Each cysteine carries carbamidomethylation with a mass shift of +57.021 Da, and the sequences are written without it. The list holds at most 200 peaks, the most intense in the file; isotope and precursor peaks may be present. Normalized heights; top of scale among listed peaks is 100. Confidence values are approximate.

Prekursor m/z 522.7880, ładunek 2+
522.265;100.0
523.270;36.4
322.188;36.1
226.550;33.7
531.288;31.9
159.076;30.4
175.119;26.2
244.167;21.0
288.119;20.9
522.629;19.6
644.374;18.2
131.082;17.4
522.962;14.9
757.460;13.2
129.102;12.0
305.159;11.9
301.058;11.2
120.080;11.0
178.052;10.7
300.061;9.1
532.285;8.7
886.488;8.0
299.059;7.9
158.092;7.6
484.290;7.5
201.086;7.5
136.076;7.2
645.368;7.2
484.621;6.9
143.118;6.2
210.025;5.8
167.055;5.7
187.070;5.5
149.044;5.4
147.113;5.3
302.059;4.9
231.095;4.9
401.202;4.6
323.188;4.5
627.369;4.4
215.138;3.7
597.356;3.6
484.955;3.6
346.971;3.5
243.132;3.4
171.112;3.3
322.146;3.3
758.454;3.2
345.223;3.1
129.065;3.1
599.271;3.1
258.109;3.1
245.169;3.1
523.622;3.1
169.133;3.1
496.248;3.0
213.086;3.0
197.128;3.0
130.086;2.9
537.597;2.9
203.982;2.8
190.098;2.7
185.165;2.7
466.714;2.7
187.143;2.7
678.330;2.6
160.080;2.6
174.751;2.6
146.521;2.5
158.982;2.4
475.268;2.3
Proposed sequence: SAELIGEAVR [99%]
Chemical formula: C44H77N13O16
Error: +0.3 ppm
Matched intensity: 27%
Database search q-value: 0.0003
Stretches of unproven order: S1-A2, G6-E7, A8-V9
Ions assigned:
m/z 531.29: y5
m/z 159.08: b2
m/z 175.12: y1
m/z 288.12: b3
m/z 644.37: y6
m/z 131.08: a2
m/z 757.46: y7
m/z 886.49: y8
m/z 158.09: y1-17
m/z 401.20: b4
m/z 345.22: y3
m/z 258.11: internal GEA
m/z 160.08: b2 13C

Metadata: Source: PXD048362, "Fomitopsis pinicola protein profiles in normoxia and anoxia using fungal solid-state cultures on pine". The sample derives from Fomitopsis pinicola. Proteins were digested with trypsin. The instrument in this experiment was Orbitrap Exploris 480.